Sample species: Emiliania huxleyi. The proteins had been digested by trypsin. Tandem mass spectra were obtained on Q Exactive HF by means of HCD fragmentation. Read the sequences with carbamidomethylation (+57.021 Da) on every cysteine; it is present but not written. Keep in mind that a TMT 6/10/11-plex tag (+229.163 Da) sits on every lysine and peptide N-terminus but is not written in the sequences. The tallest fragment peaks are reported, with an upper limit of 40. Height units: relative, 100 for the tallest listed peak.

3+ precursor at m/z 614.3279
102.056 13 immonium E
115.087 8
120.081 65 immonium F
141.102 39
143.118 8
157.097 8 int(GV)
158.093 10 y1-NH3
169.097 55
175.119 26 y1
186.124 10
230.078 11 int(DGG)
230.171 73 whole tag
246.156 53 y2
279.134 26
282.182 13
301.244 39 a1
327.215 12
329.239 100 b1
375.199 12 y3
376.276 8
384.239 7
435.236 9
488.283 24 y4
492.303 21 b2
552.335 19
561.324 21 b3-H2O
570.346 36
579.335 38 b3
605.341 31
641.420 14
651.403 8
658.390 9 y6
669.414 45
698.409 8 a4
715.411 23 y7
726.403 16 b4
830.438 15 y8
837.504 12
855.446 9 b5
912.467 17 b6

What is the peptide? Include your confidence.
VYSFEGVDGGLLEAR [confident, 99%]

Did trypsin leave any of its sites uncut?
No missed cleavages.

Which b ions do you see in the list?
b1, b2, b3, b4, b5 and b6.

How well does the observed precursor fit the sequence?
Taking 614.3263 as the calculated m/z, the error equals +2.7 ppm.

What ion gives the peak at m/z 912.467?
The ion at m/z 912.467 is b6, corresponding to the first 6 residues (VYSFEG), charge 1+.